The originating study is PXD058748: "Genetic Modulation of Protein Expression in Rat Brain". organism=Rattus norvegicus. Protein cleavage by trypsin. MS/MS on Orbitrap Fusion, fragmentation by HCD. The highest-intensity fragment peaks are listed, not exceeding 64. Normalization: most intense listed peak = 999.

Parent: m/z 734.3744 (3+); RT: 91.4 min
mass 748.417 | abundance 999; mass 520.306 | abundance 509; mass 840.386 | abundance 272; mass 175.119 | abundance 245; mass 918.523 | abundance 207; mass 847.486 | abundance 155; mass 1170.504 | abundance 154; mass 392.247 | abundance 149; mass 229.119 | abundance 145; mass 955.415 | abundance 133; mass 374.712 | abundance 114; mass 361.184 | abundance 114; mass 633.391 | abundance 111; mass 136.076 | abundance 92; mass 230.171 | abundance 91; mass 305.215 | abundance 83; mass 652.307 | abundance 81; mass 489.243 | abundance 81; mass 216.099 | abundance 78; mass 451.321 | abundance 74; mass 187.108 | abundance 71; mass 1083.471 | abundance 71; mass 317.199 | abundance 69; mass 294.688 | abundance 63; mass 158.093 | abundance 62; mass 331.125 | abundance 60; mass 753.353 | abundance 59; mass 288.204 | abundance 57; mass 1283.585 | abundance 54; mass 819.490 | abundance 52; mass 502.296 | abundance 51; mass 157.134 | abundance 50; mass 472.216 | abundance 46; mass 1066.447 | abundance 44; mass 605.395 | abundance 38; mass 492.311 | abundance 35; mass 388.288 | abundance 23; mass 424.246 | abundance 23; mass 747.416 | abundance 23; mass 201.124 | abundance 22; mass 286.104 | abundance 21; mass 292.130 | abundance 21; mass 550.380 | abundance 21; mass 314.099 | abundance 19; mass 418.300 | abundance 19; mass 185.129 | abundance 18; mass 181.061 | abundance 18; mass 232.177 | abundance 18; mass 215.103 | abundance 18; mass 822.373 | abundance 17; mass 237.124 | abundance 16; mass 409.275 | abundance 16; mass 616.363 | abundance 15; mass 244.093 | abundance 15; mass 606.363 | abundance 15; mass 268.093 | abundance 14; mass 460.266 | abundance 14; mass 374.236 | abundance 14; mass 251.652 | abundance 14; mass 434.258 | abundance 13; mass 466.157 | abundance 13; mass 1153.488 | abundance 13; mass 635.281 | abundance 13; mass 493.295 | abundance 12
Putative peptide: (+304.21)-SQIDVALSQDSTYQGER
Confidence in the match: near certain, 99%
Mods: a TMTpro tag on the N-terminus | Formula: C86[13C]7H150N24[15N]2O35 | Monoisotopic mass: 2200.0932 Da | Precursor error: +3.7 ppm | Source protein: Regulator of nonsense transcripts 1 (Upf1, A0A0U1RS25) | Residues whose order the peaks leave open: G15-E16
Annotated peaks: 136.076 -> Imm-Y, 157.134 -> internal AL-CO, 158.093 -> y1-NH3+, 175.119 -> y1+, 185.129 -> internal AL, 187.108 -> internal DV-CO, 201.124 -> internal LS, 215.103 -> internal DV, 216.099 -> internal SQ, 229.119 -> internal ID, 244.093 -> internal QD, 292.130 -> internal YQ, 305.215 -> whole tag, 331.125 -> internal SQD, 361.184 -> y3+, 392.247 -> b1+, 472.216 -> y4-NH3+, 489.243 -> y4+, 492.311 -> a2+, 502.296 -> b2-H2O+, 520.306 -> b2+, 605.395 -> a3+, 616.363 -> b3-NH3+, 633.391 -> b3+, 635.281 -> y5-NH3+, 652.307 -> y5+, 748.417 -> b4+, 753.353 -> y6+, 819.490 -> a5+, 822.373 -> y7-H2O+, 840.386 -> y7+, 847.486 -> b5+, 918.523 -> b6+, 955.415 -> y8+, 1066.447 -> y9-NH3+, 1083.471 -> y9+, 1153.488 -> y10-NH3+, 1170.504 -> y10+, 1283.585 -> y11+